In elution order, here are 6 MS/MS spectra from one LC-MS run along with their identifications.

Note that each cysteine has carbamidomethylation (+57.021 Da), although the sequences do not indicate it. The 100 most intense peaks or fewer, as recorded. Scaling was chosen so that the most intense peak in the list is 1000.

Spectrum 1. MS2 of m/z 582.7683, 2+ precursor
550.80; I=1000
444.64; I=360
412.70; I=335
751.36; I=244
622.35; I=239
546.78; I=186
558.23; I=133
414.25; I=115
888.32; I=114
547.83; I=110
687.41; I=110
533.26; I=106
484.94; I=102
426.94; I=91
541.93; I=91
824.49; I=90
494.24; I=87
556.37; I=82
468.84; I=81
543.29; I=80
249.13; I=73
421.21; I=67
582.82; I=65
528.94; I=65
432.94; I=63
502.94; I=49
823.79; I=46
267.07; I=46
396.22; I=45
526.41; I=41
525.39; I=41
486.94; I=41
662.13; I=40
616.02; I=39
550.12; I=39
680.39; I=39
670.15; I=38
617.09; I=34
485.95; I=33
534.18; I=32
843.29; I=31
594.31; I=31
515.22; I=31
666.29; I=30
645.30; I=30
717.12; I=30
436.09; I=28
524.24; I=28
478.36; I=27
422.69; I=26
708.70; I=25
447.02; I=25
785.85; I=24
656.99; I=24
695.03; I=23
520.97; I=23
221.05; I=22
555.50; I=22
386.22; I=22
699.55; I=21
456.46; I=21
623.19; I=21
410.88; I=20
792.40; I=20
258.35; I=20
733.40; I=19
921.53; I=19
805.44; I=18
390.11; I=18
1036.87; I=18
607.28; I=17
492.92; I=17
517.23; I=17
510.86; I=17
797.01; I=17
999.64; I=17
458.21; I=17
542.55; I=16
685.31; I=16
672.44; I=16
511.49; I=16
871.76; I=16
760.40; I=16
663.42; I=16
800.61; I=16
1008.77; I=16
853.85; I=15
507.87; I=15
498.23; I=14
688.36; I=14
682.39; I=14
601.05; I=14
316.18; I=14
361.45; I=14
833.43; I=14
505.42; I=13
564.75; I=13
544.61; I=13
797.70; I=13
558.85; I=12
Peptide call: LYHEHYM(ox)R
ID confidence: confident, 98%
Modified residues: oxidation on M7 | Precursor error: +3.3 ppm | Order taken from the database: L1-Y2, Y6-R8
Fragment ions:
249.13	a(2)
386.22	a(3)
396.22	b(3)-H2O
414.25	b(3)
444.64	y(6) 2+
543.29	b(4)
622.35	y(4)
623.19	y(4) iso1
680.39	b(5)
751.36	y(5)
888.32	y(6)

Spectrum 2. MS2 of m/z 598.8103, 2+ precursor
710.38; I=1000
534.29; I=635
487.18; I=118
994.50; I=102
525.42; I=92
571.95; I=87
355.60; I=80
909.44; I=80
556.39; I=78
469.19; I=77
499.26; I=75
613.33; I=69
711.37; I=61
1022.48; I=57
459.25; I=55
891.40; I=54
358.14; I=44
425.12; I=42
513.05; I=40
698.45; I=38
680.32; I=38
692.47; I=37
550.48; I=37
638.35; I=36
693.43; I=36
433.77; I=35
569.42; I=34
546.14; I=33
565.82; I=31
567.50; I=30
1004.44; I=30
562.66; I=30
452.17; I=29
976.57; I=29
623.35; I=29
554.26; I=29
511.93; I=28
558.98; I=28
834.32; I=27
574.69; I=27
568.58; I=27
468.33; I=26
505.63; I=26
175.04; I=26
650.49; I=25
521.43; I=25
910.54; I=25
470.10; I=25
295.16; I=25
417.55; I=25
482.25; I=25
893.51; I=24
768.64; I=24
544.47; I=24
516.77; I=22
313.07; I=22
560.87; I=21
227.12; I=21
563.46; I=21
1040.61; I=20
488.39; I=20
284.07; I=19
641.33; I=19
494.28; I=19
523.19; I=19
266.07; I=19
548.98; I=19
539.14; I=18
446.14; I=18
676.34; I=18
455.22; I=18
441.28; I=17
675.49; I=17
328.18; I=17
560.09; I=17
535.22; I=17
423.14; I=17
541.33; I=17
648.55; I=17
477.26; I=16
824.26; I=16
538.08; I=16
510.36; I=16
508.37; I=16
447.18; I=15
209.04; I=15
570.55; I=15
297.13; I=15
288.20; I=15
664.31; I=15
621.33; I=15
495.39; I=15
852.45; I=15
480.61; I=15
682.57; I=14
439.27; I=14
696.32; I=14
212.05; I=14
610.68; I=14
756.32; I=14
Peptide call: EGGSRPGGPGGIR
ID confidence: confident, 99%
Modified residues: none | Precursor error: +0.2 ppm | Order taken from the database: G2-S4, P6-G7, P9-G11
Fragment ions:
175.04	y(1)
313.07	b(4)-H2O
355.60	y(8) 2+
433.77	y(9) 2+
459.25	a(5)
469.19	b(5)-H2O
482.25	y(5)-NH3
487.18	b(5)
499.26	y(5)
525.42	y(12)-H2O 2+
534.29	y(12) 2+
556.39	y(6)
623.35	b(7)-H2O
680.32	b(8)-H2O
698.45	b(8)
710.38	y(8)
711.37	y(8) iso1
834.32	b(10)-H2O
891.40	b(11)-H2O
909.44	b(11)
910.54	b(11) iso1
994.50	a(12)
1004.44	b(12)-H2O
1022.48	b(12)

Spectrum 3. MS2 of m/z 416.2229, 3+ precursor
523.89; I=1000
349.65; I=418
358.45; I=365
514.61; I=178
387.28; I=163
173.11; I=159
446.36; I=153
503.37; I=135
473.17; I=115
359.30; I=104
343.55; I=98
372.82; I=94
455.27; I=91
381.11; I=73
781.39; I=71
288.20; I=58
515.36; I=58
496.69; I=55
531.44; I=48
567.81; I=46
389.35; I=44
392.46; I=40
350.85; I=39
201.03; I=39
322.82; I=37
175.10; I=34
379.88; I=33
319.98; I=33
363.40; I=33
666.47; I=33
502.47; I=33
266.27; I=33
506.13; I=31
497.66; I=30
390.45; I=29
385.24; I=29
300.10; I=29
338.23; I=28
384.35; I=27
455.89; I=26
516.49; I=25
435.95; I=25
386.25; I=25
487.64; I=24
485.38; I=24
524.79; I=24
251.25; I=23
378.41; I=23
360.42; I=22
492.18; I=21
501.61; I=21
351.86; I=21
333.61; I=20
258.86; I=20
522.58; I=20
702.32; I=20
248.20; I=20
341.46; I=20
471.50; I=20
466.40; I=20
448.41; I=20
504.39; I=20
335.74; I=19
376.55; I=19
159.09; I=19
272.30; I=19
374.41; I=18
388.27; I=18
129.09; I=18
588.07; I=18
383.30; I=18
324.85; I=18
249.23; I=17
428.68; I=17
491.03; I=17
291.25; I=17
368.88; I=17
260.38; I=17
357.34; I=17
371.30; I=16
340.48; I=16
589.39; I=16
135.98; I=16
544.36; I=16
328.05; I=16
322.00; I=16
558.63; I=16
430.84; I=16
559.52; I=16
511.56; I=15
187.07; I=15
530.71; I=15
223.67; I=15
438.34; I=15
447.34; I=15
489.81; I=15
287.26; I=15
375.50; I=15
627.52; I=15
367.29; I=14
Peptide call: SLHKDYGSALR
ID confidence: confident, 99%
Modified residues: none | Precursor error: +0.2 ppm | Order taken from the database: none
Fragment ions:
173.11	a(2)
175.10	y(1)
288.20	y(2)
338.23	b(3)
349.65	y(9) 3+
358.45	b(10) 3+
359.30	y(3)
360.42	y(3) iso1
372.82	b(6) 2+
387.28	y(10) 3+
446.36	y(4)
447.34	y(4) iso1
455.27	y(8) 2+
503.37	y(5)
504.39	y(5) iso1
523.89	y(9) 2+
666.47	y(6)
781.39	y(7)

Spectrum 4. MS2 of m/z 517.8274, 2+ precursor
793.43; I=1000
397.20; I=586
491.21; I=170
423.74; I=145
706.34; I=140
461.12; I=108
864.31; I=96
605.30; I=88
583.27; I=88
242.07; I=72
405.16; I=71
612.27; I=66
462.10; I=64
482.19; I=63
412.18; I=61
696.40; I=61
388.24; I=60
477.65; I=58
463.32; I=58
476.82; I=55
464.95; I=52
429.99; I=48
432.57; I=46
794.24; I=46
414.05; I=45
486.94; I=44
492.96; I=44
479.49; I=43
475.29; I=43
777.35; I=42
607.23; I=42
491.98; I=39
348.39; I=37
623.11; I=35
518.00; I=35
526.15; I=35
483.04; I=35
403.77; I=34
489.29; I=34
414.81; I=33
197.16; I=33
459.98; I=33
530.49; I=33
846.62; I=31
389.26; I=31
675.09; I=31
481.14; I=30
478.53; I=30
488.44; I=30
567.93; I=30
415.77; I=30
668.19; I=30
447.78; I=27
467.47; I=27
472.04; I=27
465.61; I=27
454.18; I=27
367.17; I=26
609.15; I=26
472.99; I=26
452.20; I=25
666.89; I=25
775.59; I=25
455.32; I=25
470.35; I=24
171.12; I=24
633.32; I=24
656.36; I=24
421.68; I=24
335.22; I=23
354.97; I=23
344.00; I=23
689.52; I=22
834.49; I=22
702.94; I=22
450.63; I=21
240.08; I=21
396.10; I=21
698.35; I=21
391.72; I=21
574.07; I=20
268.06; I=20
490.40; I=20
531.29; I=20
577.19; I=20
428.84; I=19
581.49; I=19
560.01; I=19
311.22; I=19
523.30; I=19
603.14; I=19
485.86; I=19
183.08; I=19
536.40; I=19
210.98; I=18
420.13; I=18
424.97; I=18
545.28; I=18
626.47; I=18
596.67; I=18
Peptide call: IKPLGHTLR
ID confidence: confident, 99%
Modified residues: none | Precursor error: +0.6 ppm | Order taken from the database: G5-R9
Fragment ions:
242.07	b(2)
397.20	y(7) 2+
461.12	y(8) 2+
491.21	b(5)-H2O
583.27	y(5)
696.40	y(6)
793.43	y(7)
794.24	y(7) iso1

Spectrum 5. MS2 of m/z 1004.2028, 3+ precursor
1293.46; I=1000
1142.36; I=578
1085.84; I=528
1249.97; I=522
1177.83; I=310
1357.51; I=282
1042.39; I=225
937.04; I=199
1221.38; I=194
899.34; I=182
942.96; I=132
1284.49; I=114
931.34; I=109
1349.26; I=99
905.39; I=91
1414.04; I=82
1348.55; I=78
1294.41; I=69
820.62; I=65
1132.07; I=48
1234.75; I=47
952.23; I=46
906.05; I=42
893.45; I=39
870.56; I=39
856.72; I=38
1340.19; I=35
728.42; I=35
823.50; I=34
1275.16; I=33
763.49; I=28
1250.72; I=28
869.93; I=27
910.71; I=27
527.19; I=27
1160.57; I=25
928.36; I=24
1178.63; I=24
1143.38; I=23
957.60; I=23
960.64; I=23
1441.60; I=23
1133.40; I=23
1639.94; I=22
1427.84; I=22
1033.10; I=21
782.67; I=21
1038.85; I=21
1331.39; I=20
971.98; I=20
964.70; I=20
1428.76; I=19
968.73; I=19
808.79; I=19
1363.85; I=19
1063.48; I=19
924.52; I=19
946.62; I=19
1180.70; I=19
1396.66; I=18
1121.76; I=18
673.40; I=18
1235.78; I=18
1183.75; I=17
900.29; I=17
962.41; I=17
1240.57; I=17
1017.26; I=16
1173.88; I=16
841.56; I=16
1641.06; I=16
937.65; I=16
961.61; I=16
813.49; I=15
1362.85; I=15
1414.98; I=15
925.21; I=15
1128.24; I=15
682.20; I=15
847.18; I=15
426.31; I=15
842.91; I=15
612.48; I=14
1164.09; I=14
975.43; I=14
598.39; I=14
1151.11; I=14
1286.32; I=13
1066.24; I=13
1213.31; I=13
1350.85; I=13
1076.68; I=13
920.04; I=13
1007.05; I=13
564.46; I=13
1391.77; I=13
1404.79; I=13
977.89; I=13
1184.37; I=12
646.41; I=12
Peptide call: AIIQSGSALSSWAVNYQPVKYTSLLADK
ID confidence: confident, 99%
Modified residues: none | Precursor error: +1.8 ppm | Order taken from the database: A1-I2, S10-A13, Y16-Q17, P18-K28
Fragment ions:
728.42	b(8)
763.49	y(13) 2+
820.62	y(14) 2+
823.50	b(9)-H2O
869.93	y(15) 2+
893.45	y(8)-NH3
899.34	y(25)-H2O 3+
905.39	y(16) 2+ or y(25) 3+
937.04	y(26)-H2O 3+ or b(18) 2+
942.96	y(26) 3+
1033.10	y(18)-H2O 2+
1042.39	y(18) 2+ or b(20)-H2O 2+
1085.84	y(19) 2+
1142.36	y(20) 2+
1177.83	y(21) 2+
1221.38	y(22) 2+
1234.75	y(11)
1235.78	y(11) iso1
1249.97	y(23) 2+
1284.49	y(24)-H2O 2+ or y(24)-NH3 2+
1293.46	y(24) 2+
1357.51	y(25) 2+
1414.04	y(26) 2+
1639.94	y(14)
1641.06	y(14) iso1

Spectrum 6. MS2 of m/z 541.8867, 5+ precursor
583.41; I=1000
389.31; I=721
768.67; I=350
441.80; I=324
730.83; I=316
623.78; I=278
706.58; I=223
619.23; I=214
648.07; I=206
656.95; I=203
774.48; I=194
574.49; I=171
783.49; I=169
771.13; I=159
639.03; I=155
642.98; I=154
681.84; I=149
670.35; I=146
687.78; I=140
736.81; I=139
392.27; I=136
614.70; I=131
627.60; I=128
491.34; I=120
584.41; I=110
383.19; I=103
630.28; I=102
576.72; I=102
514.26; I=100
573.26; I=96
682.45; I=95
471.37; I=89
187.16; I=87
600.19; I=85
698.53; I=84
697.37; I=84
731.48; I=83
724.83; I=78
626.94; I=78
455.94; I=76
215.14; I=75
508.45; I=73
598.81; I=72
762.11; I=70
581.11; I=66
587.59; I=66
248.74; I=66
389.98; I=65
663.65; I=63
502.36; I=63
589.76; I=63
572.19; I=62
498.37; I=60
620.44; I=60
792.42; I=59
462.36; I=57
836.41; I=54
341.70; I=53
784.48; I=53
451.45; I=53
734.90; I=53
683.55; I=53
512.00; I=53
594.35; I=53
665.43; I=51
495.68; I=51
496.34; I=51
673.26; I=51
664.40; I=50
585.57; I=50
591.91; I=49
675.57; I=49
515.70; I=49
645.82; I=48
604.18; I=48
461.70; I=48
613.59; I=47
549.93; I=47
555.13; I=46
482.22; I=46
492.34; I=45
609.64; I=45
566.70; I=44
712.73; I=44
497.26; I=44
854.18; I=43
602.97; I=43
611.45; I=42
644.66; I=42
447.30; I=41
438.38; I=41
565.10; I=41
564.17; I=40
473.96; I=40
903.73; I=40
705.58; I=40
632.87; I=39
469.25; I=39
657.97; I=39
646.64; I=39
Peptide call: TLVALFTDHQWVEPSVVTADLHAR
ID confidence: confident, 99%
Modified residues: none | Precursor error: -0.1 ppm | Order taken from the database: T1-L2, V3-L5, T7-W11, P14-V16, H22-R24
Fragment ions:
187.16	a(2)
215.14	b(2)
383.19	y(3)
392.27	y(7) 2+
441.80	y(8) 2+
496.34	y(4)
498.37	b(5)
583.41	y(11) 2+
611.45	y(5)
648.07	y(12) 2+
656.95	b(11) 2+
682.45	y(6)
683.55	y(6) iso1
687.78	y(18) 3+
697.37	y(13) 2+ or b(12)-H2O 2+
706.58	b(12) 2+
736.81	y(19) 3+
771.13	b(13) 2+
783.49	y(7)
784.48	y(7) iso1

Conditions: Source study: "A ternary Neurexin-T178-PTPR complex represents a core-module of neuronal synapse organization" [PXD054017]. Organisms in this study: Mus musculus and Rattus norvegicus. The sample: material: brain membrane fraction; treatment: affinity purification with anti-GBRA1; method: Orbitrap Elite, CID top10. Proteins were cut into peptides with trypsin. The fragment scans are low resolution (about ±0.5 m/z).